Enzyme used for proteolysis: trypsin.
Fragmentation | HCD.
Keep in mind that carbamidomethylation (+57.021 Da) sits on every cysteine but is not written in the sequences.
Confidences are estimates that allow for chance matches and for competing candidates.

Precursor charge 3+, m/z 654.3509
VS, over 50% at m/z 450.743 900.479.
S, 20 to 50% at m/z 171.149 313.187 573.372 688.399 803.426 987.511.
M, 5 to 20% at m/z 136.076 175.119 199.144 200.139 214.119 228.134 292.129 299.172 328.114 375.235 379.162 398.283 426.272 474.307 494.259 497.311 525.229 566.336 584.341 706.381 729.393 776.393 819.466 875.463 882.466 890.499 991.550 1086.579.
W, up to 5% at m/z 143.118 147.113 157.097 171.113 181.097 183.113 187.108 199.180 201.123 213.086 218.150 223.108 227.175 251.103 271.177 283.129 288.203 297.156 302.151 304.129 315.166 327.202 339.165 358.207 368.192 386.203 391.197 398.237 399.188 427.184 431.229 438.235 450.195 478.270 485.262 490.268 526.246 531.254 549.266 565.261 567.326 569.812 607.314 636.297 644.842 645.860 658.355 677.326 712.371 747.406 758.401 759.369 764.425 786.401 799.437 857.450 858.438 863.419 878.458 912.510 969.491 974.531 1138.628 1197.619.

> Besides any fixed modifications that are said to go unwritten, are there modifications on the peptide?
Yes, the peptide is modified: deamidation on N12.

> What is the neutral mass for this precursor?
Neutral mass: 1960.031 Da; formula: (m/z − 1.00728) × 3.

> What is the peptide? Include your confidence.
VVNIASYQVSPN[Deamidated]DVVSIR 0.99

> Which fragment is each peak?
| m/z | ion |
|---|---|
| 136.076 | immonium Y |
| 171.149 | a2 |
| 175.119 | y1 |
| 183.113 | int SI-H2O |
| 187.108 | int VS |
| 199.144 | b2 |
| 200.139 | int NI-CO |
| 201.123 | int SI |
| 213.086 | int PN[Deamidated] |
| 214.119 | int VN |
| 223.108 | int SY-CO |
| 228.134 | int NI |
| 251.103 | int SY |
| 271.177 | y2-NH3 |
| 288.203 | y2 |
| 292.129 | int YQ |
| 297.156 | int QVS-H2O |
| 299.172 | int NIA |
| 313.187 | b3 |
| 315.166 | int QVS |
| 327.202 | int VNI |
| 328.114 | int PN[Deamidated]D |
| 358.207 | y3-NH3 |
| 375.235 | y3 |
| 379.162 | int SYQ |
| 386.203 | int NIAS |
| 391.197 | int YQV |
| 398.237 | int VNIA |
| 399.188 | int VSPN[Deamidated] |
| 426.272 | b4 |
| 427.184 | int PN[Deamidated]DV |
| 450.743 | y8^2 |
| 474.307 | y4 |
| 494.259 | y9^2 |
| 497.311 | b5 |
| 573.372 | y5 |
| 584.341 | b6 |
| 688.399 | y6 |
| 729.393 | b7-H2O |
| 747.406 | b7 |
| 786.401 | y7-NH3 |
| 803.426 | y7 |
| 857.450 | b8-H2O |
| 858.438 | b8-NH3 |
| 875.463 | b8 |
| 882.466 | y8-H2O |
| 900.479 | y8 |
| 969.491 | y9-H2O |
| 974.531 | b9 |
| 987.511 | y9 |
| 1086.579 | y10 |
| 1197.619 | y11-NH3 |

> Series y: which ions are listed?
y1, y2, y3, y4, y5, y6, y7, y8, y9 and y10.

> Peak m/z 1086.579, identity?
The identity of the m/z 1086.579 peak is y10: the last 10 residues (VSPNDVVSIR), charge 1+.